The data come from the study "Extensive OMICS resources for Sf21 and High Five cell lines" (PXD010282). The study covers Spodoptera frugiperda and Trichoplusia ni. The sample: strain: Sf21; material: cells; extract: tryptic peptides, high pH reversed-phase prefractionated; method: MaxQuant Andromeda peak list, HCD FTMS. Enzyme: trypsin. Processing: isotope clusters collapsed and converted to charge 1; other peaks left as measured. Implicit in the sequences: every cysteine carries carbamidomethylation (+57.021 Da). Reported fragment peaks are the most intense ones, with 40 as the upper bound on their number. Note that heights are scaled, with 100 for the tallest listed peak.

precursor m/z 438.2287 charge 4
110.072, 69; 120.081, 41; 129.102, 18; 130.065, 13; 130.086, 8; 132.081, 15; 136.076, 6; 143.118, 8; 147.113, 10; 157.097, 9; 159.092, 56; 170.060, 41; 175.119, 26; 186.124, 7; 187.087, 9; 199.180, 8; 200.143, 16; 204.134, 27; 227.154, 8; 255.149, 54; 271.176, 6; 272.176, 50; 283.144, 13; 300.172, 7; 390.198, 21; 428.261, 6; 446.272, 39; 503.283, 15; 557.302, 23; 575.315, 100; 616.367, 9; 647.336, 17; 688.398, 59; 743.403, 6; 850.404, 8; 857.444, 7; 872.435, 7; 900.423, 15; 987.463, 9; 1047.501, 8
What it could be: {"SPQHESLAHFLIGEGK": "90%"}
PTMs: none
Monoisotopic mass: 1748.8846 Da
Explained intensity: 31%
Precursor neutral mass: 1748.886 Da
Fragment matches:
* 110.072 = immonium H
* 120.081 = immonium F
* 129.102 = y1-H2O
* 130.086 = y1-NH3
* 147.113 = y1
* 157.097 = a2
* 186.124 = y2-H2O
* 187.087 = y4-NH3 2+
* 204.134 = y2
* 300.172 = y6-NH3 2+
* 390.198 = y4
* 503.283 = y5
* 616.367 = y6
* 850.404 = b8
* 987.463 = b9